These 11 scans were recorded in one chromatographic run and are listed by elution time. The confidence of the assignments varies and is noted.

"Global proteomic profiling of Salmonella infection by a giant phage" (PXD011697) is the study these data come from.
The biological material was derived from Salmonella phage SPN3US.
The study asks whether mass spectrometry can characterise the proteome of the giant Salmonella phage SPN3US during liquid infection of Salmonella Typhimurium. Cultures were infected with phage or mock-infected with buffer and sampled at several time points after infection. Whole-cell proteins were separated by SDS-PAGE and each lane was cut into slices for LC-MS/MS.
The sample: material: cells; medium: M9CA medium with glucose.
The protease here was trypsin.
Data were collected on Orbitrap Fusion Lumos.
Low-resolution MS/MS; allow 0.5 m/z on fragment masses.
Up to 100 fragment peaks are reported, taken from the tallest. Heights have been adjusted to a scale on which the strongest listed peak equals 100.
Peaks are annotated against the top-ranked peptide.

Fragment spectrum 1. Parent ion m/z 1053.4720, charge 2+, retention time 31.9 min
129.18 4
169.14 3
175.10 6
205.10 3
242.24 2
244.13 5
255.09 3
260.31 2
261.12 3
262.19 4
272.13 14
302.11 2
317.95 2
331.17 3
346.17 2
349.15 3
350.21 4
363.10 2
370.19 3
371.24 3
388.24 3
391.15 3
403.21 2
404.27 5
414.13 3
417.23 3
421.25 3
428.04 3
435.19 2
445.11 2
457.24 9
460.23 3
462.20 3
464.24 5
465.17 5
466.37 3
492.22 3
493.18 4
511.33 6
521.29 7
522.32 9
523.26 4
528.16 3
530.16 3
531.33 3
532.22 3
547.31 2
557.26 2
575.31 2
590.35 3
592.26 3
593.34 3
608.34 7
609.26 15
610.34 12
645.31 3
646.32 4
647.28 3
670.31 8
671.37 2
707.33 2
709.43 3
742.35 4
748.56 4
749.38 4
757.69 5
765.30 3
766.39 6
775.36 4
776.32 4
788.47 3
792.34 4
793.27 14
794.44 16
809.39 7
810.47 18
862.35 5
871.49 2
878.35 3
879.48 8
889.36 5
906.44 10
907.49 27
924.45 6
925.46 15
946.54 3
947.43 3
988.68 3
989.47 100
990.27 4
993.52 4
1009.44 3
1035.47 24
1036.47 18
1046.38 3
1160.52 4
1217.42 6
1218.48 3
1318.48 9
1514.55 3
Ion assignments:
y(1) +R	175.10
y(2) +P	272.13
y(3) +K[Carbamidomethyl]	457.24
y(5) +NV	670.31
y(8) +TC[Carbamidomethyl]D	1046.38
y(9) +N	1160.52
y(10) +G	1217.42
y(10)++	609.26
y(11) +T	1318.48
b(2) +GM[Oxidation]	205.10
b(4) +GE	391.15
b(6) +SN	592.26
b(9) +PVT	889.36
y(2)-NH3	255.09
a(4)	363.10
y(5) 13C	671.37
y(10) 13C	1218.48
Interpretation: GM[Oxidation]GESNPVTGNTC[Carbamidomethyl]DNVK[Carbamidomethyl]PR (90%)
PTMs: oxidation on M2, carbamidomethylation on C13 and carbamidomethylation on K17 | Neutral mass: 2104.929 Da | Residues whose order the peaks leave open: G1-M2, G3-E4, S5-N6, P7-V8, T12-D14, N15-V16

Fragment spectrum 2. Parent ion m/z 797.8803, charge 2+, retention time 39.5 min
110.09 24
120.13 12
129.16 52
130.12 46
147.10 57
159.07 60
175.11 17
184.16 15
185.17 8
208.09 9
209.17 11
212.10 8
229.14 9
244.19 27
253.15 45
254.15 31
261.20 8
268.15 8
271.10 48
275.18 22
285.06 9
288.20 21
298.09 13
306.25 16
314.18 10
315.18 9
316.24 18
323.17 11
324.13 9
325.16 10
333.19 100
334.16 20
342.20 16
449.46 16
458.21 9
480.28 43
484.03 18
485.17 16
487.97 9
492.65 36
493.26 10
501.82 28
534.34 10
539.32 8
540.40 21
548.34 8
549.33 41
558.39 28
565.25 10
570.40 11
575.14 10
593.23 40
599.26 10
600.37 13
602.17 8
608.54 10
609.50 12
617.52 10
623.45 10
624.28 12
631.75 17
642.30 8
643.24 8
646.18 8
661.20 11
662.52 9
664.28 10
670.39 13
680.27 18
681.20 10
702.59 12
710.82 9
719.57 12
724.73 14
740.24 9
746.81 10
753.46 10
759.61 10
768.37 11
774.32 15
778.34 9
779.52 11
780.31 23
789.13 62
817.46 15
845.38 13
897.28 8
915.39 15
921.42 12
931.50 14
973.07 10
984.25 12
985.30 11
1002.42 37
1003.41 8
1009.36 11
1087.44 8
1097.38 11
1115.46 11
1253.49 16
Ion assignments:
y(1) +K	147.10
y(2) +W	333.19
y(3) +F	480.28
y(5) +SL	680.27
y(6) +H	817.46
y(7) +N	931.50
y(9)++ +HA	570.40
y(11) +GG	1253.49
b(2) +[Acetyl]-NN	271.10
b(3) +A	342.20
b(6) +GGH	593.23
b(7) +A	664.28
b(8) +N	778.34
b(9) +H	915.39
b(11) +SL	1115.46
b(2)-H2O	253.15
b(3)-NH3	325.16
b(6)-H2O	575.14
a(3)	314.18
a(6)	565.25
a(1) or y(1)-H2O	129.16
y(8)++ or b(10)++	501.82
y(8) or b(10)	1002.42
prec-H2O++	789.13
Imm-H	110.09
Imm-F	120.13
Imm-W	159.07
y(5) 13C	681.20
Interpretation: [Acetyl]-NNAGGHANHSLFWK (60%); else something unlisted (40%)
Neutral mass: 1593.746 Da

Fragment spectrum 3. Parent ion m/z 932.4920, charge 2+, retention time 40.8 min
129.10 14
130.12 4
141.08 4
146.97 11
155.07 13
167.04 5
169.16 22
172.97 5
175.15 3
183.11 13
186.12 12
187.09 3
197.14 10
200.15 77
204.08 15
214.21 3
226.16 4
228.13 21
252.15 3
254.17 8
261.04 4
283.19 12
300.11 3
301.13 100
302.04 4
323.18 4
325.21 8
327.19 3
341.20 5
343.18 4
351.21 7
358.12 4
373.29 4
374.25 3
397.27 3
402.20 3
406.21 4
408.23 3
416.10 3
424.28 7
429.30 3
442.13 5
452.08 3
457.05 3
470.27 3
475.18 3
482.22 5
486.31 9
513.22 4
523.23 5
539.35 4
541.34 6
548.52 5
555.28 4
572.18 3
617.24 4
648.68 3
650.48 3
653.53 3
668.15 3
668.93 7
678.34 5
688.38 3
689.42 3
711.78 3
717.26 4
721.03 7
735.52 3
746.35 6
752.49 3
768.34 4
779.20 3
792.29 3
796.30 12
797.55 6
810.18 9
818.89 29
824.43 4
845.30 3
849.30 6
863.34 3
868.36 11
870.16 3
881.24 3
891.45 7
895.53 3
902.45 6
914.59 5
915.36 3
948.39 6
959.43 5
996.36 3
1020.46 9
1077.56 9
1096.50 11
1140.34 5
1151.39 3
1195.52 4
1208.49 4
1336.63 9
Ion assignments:
y(1) +K	146.97
y(2) +G	204.08
y(3) +P	301.13
y(4) +K[Carbamidomethyl]	486.31
y(5) +M	617.24
y(6) +E	746.35
y(8) +NV	959.43
y(9) +H	1096.50
y(10) +V	1195.52
y(15)++	818.89
b(2) +NI	228.13
b(3) +P	325.21
b(4) +V	424.28
b(8)	768.34
y(1)-H2O	129.10
y(2)-H2O	186.12
y(3)-H2O	283.19
y(15)-H2O++	810.18
b(4)-H2O	406.21
a(2)	200.15
Interpretation: NIPVGSTVHNVEMK[Carbamidomethyl]PGK (75%); else something unlisted (25%)
Neutral mass: 1862.969 Da

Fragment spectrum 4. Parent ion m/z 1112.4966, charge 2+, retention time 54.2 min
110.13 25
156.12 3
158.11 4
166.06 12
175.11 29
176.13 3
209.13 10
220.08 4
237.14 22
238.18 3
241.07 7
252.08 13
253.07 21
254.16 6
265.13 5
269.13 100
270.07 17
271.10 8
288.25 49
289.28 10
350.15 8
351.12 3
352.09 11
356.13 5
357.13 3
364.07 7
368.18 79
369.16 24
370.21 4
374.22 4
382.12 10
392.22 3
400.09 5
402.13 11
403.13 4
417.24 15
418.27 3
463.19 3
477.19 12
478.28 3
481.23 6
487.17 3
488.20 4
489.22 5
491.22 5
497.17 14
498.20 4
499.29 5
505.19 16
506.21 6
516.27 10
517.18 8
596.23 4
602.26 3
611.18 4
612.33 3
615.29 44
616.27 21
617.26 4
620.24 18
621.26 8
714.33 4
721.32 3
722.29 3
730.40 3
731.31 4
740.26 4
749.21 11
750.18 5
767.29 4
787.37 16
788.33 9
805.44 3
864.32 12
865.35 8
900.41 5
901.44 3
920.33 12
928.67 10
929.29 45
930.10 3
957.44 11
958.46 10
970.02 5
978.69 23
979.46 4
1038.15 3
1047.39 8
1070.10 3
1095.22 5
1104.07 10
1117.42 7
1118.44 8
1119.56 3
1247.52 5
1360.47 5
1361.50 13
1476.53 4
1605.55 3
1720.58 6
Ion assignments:
y(1) +R	175.11
y(2) +I	288.25
y(3) +E	417.24
y(4) +V	516.27
y(5) +V	615.29
y(6) +D	730.40
y(7) +G	787.37
y(8) +I	900.41
y(9) +G	957.44
y(16)++	929.29
y(17)++ +V	978.69
b(2) +MH	269.13
b(3) +V	368.18
b(4) +H	505.19
b(5) +D	620.24
b(6) +E	749.21
b(7) +N[Deamidated]	864.32
y(1)-NH3	158.11
y(4)-NH3	499.29
b(2)-NH3	252.08
b(3)-H2O	350.15
b(4)-H2O	487.17
b(4)-NH3	488.20
b(5)-H2O	602.26
b(6)-H2O	731.31
b(13)-H2O	1476.53
a(2)	241.07
a(4)	477.19
a(6)	721.32
Imm-H	110.13
b(3) 13C	369.16
y(3) 13C	418.27
b(4) 13C	506.21
y(5) 13C	616.27
b(5) 13C	621.26
b(6) 13C	750.18
y(7) 13C	788.33
b(7) 13C	865.35
y(8) 13C	901.44
Interpretation: MHVHDEN[Deamidated]NEC[Carbamidomethyl]GIGDVVEIR (60%); else MHVHDENN[Deamidated]EC[Carbamidomethyl]GIGDVVEIR (10%); else something unlisted (30%)
The site of the modification is ambiguous.
Neutral mass: 2222.979 Da

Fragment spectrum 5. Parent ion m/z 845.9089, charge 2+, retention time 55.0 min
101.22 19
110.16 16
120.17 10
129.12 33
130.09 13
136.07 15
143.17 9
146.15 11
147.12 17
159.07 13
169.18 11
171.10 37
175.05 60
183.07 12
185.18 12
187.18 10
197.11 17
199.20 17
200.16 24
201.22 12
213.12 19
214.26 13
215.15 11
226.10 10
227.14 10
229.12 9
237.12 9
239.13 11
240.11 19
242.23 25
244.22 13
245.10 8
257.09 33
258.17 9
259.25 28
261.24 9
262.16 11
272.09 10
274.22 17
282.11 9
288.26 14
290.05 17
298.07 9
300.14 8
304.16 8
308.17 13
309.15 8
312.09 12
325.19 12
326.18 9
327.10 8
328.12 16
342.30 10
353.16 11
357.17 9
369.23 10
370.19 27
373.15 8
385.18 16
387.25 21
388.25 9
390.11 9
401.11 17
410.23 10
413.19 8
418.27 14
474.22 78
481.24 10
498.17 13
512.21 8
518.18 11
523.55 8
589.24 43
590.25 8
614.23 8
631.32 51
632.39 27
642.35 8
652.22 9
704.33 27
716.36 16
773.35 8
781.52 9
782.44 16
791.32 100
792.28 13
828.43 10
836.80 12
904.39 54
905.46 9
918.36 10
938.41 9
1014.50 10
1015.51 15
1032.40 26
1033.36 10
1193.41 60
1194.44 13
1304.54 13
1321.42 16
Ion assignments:
y(1) +R	175.05
y(2) +V	274.22
y(3) +L	387.25
y(4) +S	474.22
y(5) +D	589.24
y(6) +D	704.33
y(7) +S	791.32
y(8) +L	904.39
y(10) +C[Carbamidomethyl]Q[Deamidated]	1193.41
y(11) +Q	1321.42
b(2) +LG	171.10
b(3) +A	242.23
b(4) +Q	370.19
b(5) +Q	498.17
b(12)	1304.54
y(2)-NH3	257.09
y(3)-H2O	369.23
y(7)-H2O	773.35
y(9)-H2O	1015.51
b(4)-NH3	353.16
b(5)-NH3	481.24
prec-H2O++	836.80
y(5) 13C	590.25
y(7) 13C	792.28
y(8) 13C	905.46
y(10) 13C	1194.44
Interpretation: LGAQQC[Carbamidomethyl]Q[Deamidated]LSDDSLVR (80%); else LGAQQ[Deamidated]C[Carbamidomethyl]QLSDDSLVR (10%)
The site of the modification is ambiguous.
Neutral mass: 1689.803 Da

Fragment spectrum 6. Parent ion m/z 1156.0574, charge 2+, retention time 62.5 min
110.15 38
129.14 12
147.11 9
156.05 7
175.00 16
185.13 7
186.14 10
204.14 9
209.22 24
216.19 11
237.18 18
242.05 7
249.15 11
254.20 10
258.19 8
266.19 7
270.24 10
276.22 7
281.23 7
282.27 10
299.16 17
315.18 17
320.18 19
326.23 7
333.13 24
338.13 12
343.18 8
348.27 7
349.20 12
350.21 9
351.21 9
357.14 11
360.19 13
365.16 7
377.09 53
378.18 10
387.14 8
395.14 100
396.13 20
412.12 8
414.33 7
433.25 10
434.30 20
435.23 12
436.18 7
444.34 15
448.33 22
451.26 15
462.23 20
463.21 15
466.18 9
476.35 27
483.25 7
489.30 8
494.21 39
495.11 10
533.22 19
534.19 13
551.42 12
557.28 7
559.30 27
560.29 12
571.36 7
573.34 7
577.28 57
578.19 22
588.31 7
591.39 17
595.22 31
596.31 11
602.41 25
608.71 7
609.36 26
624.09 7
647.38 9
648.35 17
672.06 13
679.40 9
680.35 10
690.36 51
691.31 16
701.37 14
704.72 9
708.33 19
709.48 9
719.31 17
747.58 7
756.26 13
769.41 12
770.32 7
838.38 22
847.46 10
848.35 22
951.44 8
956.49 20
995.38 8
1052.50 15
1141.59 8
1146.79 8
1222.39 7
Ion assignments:
y(1) +K	147.11
y(2) +G	204.14
y(3) +E	333.13
y(4) +E	462.23
y(5) +F	609.36
y(6) +F	756.26
y(8) +AE	956.49
b(2) +EQ	258.19
b(3) +H	395.14
b(4) +V	494.21
b(5) +T	595.22
b(6) +I	708.33
b(10)	1141.59
b(10)++	571.36
y(1)-H2O	129.14
y(2)-H2O	186.14
y(3)-H2O	315.18
b(3)-H2O	377.09
b(5)-H2O	577.28
b(6)-H2O	690.36
b(9)-H2O	995.38
a(4)	466.18
a(6)	680.35
a(8)	848.35
Imm-H	110.15
b(3) 13C	396.13
b(4) 13C	495.11
b(5) 13C	596.31
b(6) 13C	709.48
Interpretation: EQHVTIPAHQVN[Deamidated]AEFFEEGK (85%); else EQHVTIPAHQVNAEFFEEGK at M+1 (5%); else EQHVTIPAHQ[Deamidated]VNAEFFEEGK (5%)
PTMs: deamidation on N12 | Neutral mass: 2310.100 Da | Residues whose order the peaks leave open: E1-Q2, P7-Q10, V11-N12, A13-E14

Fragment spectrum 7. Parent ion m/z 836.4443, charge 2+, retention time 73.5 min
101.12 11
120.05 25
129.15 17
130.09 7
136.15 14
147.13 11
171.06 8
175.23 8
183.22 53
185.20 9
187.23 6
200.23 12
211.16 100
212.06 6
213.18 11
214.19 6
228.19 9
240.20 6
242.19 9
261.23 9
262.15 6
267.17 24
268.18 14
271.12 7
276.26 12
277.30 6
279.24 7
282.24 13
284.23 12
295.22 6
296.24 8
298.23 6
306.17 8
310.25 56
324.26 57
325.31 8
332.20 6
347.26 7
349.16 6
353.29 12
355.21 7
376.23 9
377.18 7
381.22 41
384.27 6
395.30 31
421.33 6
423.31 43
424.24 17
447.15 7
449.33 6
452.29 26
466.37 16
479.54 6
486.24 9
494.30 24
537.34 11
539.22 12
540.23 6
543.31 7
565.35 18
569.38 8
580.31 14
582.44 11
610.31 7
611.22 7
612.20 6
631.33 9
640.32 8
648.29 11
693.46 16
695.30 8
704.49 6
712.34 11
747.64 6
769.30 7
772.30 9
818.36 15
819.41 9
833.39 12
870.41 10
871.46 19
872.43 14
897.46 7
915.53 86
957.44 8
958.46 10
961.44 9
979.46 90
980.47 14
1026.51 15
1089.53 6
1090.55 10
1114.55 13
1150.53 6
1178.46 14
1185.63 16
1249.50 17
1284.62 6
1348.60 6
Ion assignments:
y(1) +K	147.13
y(2) +E	276.26
y(3) +A	347.26
y(5) +W[Dioxidation]M[Oxidation]	712.34
y(8) +PGI	979.46
y(10) +AQ	1178.46
y(11) +A	1249.50
y(12) +V	1348.60
b(2) +LP	211.16
b(3) +L	324.26
b(4) +V	423.31
b(6) +AA	565.35
b(7) +Q	693.46
y(1)-H2O	129.15
y(5)-NH3	695.30
y(8)-H2O	961.44
y(9)-H2O	1089.53
b(3)-H2O	306.17
a(2)	183.22
a(3)	296.24
a(4)	395.30
a(5)	466.37
a(6)	537.34
b(5) or y(4)	494.30
b(4) 13C	424.24
y(8) 13C	980.47
Interpretation: LPLVAAQPGIW[Dioxidation]M[Oxidation]AEK (90%)
PTMs: dioxidation on W11 and oxidation on M12 | Neutral mass: 1670.874 Da | Residues whose order the peaks leave open: L1-P2, P8-I10, W11-M12

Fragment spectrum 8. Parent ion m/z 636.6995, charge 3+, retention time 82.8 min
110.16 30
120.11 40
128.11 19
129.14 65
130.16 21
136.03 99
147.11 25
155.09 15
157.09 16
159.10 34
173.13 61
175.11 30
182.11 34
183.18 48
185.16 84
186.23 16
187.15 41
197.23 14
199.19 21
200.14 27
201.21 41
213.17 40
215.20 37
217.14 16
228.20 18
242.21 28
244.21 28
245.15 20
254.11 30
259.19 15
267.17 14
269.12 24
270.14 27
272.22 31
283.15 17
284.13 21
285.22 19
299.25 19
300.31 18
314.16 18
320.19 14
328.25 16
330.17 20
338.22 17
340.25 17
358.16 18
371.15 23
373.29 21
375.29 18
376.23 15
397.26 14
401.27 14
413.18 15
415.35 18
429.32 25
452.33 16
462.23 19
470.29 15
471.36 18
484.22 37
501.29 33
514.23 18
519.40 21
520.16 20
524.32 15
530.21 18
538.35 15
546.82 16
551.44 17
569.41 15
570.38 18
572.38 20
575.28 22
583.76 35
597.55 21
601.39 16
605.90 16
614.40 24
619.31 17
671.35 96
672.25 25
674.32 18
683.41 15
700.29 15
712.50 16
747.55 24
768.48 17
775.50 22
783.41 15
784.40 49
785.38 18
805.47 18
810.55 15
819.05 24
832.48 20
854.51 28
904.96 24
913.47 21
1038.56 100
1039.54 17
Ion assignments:
y(1) +R	175.11
y(5)	597.55
y(6) +D	712.50
y(7) +A	783.41
y(9)++ +GT	471.36
y(10) +P	1038.56
y(11)++ +K	583.76
y(14)++ +DVL	747.55
y(16)++ +AE[Methyl]	854.51
y(17)++ +T	904.96
b(2) +VT	201.21
b(5) +AE[Methyl]D	530.21
y(1)-H2O	157.09
b(4)-H2O	397.26
a(2)	173.13
a(3)	244.21
y(2) or b(3)	272.22
y(4) or b(9)++	484.22
y(15)++ or b(16)++	819.05
y(10) 13C	1039.54
Interpretation: VTAE[Methyl]DVLKPGTADILVPR (85%); else something unlisted (15%)
PTMs: methylation on E4 | Neutral mass: 1907.077 Da | Residues whose order the peaks leave open: A3-E4, V6-L7, G10-T11, I14-P17

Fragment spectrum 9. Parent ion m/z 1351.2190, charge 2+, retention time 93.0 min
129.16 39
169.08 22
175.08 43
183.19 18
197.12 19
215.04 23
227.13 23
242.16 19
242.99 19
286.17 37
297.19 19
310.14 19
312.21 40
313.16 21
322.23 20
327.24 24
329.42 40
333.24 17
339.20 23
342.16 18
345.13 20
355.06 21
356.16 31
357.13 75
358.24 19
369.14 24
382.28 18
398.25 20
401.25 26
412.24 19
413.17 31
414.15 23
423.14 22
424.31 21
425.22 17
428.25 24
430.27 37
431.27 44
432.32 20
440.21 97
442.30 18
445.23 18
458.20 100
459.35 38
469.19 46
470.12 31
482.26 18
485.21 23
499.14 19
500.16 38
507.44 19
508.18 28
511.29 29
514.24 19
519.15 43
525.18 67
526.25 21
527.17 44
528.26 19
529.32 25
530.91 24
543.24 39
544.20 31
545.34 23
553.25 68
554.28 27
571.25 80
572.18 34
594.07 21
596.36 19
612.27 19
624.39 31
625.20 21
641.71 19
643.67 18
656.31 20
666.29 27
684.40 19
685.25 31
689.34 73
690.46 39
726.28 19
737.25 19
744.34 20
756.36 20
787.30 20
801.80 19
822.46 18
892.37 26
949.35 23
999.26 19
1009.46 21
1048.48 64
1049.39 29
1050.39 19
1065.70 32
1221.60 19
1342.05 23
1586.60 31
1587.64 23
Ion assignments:
y(1) +R	175.08
y(3) +GT	333.24
y(5) +SV	519.15
y(7) +GI	689.34
y(9) +ME	949.35
y(10) +V	1048.48
y(16)	1586.60
y(22)++	1065.70
b(2) +AG	129.16
b(3) +I	242.16
b(4) +D	357.13
b(5) +T	458.20
b(6) +I	571.25
b(7) +I	684.40
b(4)-H2O	339.20
b(5)-H2O	440.21
b(6)-H2O	553.25
b(7)-H2O	666.29
a(6)	543.24
a(7)	656.31
b(4) 13C	358.24
b(5) 13C	459.35
b(6)-H2O 13C	554.28
b(6) 13C	572.18
y(7) 13C	690.46
y(10) 13C	1049.39
y(16) 13C	1587.64
Interpretation: AGIDTIIASGSKPGVIGDVMEGISVGTR at M+1 (99%)
PTMs: none | Neutral mass: 2700.423 Da (M+1 peak) | Residues whose order the peaks leave open: A1-G2, A8-K12, P13-D18, M20-E21, G22-I23, S24-V25, G26-T27

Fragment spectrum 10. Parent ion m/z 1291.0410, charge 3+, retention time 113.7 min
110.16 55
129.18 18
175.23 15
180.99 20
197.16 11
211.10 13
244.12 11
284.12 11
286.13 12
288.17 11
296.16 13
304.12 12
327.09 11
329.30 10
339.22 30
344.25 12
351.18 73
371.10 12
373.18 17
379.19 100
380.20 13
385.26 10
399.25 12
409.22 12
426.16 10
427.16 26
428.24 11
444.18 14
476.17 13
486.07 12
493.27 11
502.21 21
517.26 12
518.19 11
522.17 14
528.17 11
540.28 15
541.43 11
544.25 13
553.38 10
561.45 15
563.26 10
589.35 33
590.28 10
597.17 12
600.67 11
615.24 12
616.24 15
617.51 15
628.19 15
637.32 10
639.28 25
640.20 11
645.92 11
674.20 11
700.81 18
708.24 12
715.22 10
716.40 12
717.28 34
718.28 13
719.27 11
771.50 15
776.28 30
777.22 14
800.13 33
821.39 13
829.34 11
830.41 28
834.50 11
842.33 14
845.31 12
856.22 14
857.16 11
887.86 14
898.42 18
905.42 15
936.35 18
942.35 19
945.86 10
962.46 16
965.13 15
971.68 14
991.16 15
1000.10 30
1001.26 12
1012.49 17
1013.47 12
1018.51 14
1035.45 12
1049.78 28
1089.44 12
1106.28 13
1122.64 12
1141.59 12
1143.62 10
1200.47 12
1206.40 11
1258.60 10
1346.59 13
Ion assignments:
y(3) +LIK	373.18
y(4) +E	502.21
y(5) +H	639.28
y(6) +H	776.28
y(7) +E	905.42
y(8) +L	1018.51
y(9) +A	1089.44
y(11) +EQ	1346.59
b(4)	379.19
b(5) +P	476.17
b(6) +L	589.35
b(7) +K	717.28
b(10) +PVV	1012.49
b(11) +M	1143.62
b(16)++	800.13
b(19)++ +LTE	971.68
b(20)++ +G	1000.10
b(21)++ +V	1049.78
b(22)++ +L	1106.28
b(23)++ +A	1141.59
b(24)++ +E	1206.40
a(4)	351.18
Imm-H	110.16
b(4) 13C	380.20
b(6) 13C	590.28
y(5) 13C	640.20
b(7) 13C	718.28
y(6) 13C	777.22
b(10) 13C	1013.47
Interpretation: GLAHPLKPVVMLGNNGLTEGVLAEIEQALEHHELIK at M+1 (99%)
PTMs: none | Neutral mass: 3870.101 Da (M+1 peak) | Residues whose order the peaks leave open: G1-H4, P8-V10, L12-G16, L17-E19, E26-Q27, L34-K36

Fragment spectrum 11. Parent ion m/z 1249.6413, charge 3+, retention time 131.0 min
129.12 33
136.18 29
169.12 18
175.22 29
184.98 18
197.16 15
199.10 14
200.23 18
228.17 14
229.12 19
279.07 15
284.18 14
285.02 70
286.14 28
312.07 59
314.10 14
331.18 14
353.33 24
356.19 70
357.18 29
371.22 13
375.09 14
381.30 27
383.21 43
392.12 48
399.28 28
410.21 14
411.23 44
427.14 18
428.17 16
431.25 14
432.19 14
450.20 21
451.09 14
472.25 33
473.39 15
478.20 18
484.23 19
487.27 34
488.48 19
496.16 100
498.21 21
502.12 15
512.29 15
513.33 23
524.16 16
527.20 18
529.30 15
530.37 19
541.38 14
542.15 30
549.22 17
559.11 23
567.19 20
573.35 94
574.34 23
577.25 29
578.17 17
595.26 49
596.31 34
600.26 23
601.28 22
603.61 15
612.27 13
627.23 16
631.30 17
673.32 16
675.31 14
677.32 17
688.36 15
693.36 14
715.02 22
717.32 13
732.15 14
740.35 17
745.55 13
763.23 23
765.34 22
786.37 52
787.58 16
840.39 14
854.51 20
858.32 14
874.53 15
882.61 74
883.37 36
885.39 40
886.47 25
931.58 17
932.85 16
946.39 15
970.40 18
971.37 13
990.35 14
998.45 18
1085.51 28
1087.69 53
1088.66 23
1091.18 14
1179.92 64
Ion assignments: no assignments
Interpretation: unknown
Neutral mass: 3745.902 Da